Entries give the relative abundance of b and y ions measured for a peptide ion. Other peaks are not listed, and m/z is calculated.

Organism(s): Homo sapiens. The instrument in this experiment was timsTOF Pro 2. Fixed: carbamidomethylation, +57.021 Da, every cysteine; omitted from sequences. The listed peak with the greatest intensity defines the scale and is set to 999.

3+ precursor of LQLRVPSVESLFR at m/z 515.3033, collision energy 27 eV
435.271,454 "y3"
522.303,400 "y4"
610.404,200 "b5"
651.346,818 "y5"
651.880,581 "y11++"
715.909,944 "y12++"
750.414,708 "y6"
794.488,999 "b7"
837.446,182 "y7"
934.499,381 "y8"
1222.715,418 "b11"

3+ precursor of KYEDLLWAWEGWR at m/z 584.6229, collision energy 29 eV
367.174,999 "y5++"
418.220,477 "y3"
421.208,284 "b3"
536.235,386 "b4"
547.262,693 "y4"
649.319,749 "b5"
666.330,125 "y10++"
733.342,693 "y5"
762.403,613 "b6"
804.379,613 "y6"
948.483,795 "b7"
990.458,386 "y7"
1019.520,556 "b8"

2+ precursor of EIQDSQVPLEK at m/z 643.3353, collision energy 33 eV
276.155,148 "y2"
389.239,319 "y3"
486.219,260 "b4"
486.292,999 "y4"
573.251,272 "b5"
585.361,130 "y5"
713.419,508 "y6"
800.451,65 "y7"
897.431,136 "b8"
915.478,402 "y8"
1043.537,83 "y9"

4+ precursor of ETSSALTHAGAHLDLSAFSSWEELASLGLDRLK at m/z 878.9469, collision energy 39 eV
318.130,894 "b3"
407.761,771 "y7++"
416.298,999 "y3"
486.795,999 "y9++"
582.276,508 "b12++"
701.430,736 "y6"
752.873,368 "b15++"
831.908,193 "b17++"
898.427,754 "b9"
901.547,561 "y8"
925.986,876 "y16++"
972.584,175 "y9"
1085.668,193 "y10"
1119.076,245 "y20++"
1150.035,421 "b22++"
1214.556,859 "b23++"
1214.710,228 "y11"
1244.148,386 "y22++"
1271.098,683 "b24++"
1343.695,771 "y25++"
1343.753,210 "y12"

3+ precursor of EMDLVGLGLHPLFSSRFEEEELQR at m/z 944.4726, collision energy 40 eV
261.090,539 "b2"
376.117,394 "b3"
489.201,355 "b4"
588.270,657 "b5"
645.291,460 "b6"
705.336,131 "y11++"
758.375,289 "b7"
883.939,131 "y14++"
952.469,276 "y15++"
1009.010,145 "y16++"
1037.521,592 "y17++"
1065.540,276 "b10"
1079.500,539 "y8"
1079.536,302 "b19++"
1094.063,999 "y18++"
1122.574,565 "y19++"
1162.593,329 "b11"
1172.108,670 "y20++"
1228.650,592 "y21++"
1265.120,394 "b22++"
1275.677,131 "b12"
1286.164,749 "y22++"

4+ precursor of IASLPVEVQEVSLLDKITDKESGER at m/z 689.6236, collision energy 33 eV
272.160,592 "b3"
289.132,604 "y5++"
482.297,116 "b5"
517.759,255 "y9++"
577.258,255 "y5"
581.807,871 "y10++"
639.320,557 "y11++"
710.408,465 "b7"
795.920,279 "y14++"
845.455,116 "y15++"
909.976,999 "y16++"
921.427,116 "y8"
937.535,163 "b9"
974.005,290 "y17++"
1023.539,732 "y18++"
1034.511,139 "y9"
1088.061,232 "y19++"
1137.595,604 "y20++"
1162.606,639 "y10"
1186.121,673 "y21++"
1390.717,116 "y12"

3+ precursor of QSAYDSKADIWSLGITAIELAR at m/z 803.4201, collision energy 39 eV
216.098,936 "b2"
359.240,139 "y3"
488.283,835 "y4"
528.824,670 "y10++"
540.254,670 "b10++"
565.225,316 "b5"
601.367,961 "y5"
672.404,632 "y6"
676.810,594 "b12++"
761.862,683 "b14++"
773.452,999 "y7"
779.435,607 "y14++"
886.536,519 "y8"
943.557,974 "y9"
966.416,164 "b9"
1056.641,417 "y10"
1079.500,430 "b10"
1097.081,569 "y20++"
1143.673,632 "y11"
1265.580,354 "b11"
1329.753,253 "y12"
1352.612,278 "b12"
1442.837,152 "y13"
1522.717,291 "b14"

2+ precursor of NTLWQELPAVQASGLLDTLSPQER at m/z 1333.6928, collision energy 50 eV
515.261,908 "b4"
529.273,618 "y4"
616.305,200 "y5"
729.389,200 "y6"
772.362,908 "b6"
885.446,836 "b7"
945.464,599 "y8"
1053.536,454 "b9"
1058.548,999 "y9"
1280.663,182 "b11"
1514.781,836 "y14"

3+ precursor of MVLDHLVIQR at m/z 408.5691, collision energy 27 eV
175.119,611 "y1"
298.647,731 "b5++"
303.178,388 "y2"
383.240,343 "y6++"
416.262,641 "y3"
440.754,686 "y7++"
515.330,999 "y4"
546.830,403 "y9++"
628.414,895 "y5"
765.473,328 "y6"
880.500,597 "y7"